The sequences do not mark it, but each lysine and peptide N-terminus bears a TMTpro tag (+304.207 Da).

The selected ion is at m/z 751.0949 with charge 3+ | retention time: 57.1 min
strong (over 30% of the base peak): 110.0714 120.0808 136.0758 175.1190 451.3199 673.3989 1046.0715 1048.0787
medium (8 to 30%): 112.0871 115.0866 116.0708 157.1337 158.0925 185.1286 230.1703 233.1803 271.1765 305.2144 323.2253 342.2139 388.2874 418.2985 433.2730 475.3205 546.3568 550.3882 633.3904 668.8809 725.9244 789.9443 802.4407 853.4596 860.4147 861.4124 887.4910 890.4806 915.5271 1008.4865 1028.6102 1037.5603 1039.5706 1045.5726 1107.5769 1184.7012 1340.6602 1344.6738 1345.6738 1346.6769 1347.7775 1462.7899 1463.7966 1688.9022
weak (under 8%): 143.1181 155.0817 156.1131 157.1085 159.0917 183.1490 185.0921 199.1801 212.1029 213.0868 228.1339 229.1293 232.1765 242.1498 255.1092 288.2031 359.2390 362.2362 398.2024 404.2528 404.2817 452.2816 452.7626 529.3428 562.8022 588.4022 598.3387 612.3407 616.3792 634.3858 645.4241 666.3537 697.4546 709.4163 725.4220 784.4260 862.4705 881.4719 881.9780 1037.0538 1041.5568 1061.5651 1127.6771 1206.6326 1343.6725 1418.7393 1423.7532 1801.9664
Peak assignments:
ion	m/z
imm. R-NH3	112.0871
imm. Y	136.0758
y1-H2O	157.1085
internal-LA-CO	157.1337
y1-NH3	158.0925
y1	175.1190
internal-LA	185.1286
internal-GLA	242.1498
y2-NH3	271.1765
y2	288.2031
cleaved tag	305.2144
y3-NH3	342.2139
y3	359.2390
b1	433.2730
b5(2+)	452.7626
y5	529.3428
b2	546.3568
b7(2+)	562.8022
b8(2+)	612.3407
y6	616.3792
b3	633.3904
b9(2+)	668.8809
y7	673.3989
b10(2+)	725.4220
b10(2+) isotope	725.9244
y8-H2O	784.4260
b11(2+)	789.9443
y8	802.4407
y16(2+)	853.4596
b14-H2O(2+)	881.4719
b14-H2O(2+) isotope	881.9780
b5-NH3	887.4910
b14(2+)	890.4806
y9	915.5271
y10	1028.6102
b7-NH3	1107.5769
y11	1127.6771
y12	1184.7012
y14	1462.7899
y14 isotope	1463.7966
y16-NH3	1688.9022
y17-NH3	1801.9664
Peptide: QISRDYGVLLEGSGLALR
Conf.: 0.99
Chemical formula: C93[13C]7H168N26[15N]2O30 | Calculated monoisotopic mass: 2250.2657 Da | Intensity explained: 49% | Bond coverage: 17 of 17 | Protein: Thioredoxin-dependent peroxide reductase, mitochondrial (PRDX3, P30048) | Taxon: Homo sapiens | Neutral mass: 2250.263 Da | Order not fixed by the main ion series: none

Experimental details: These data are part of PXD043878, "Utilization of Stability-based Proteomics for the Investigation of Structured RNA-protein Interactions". The biological material was derived from Homo sapiens. Recorded for this sample: strain: LNCaP; material: nuclear lysate. Enzymatic digestion was performed using trypsin. Acquired on Orbitrap Exploris 480 with HCD.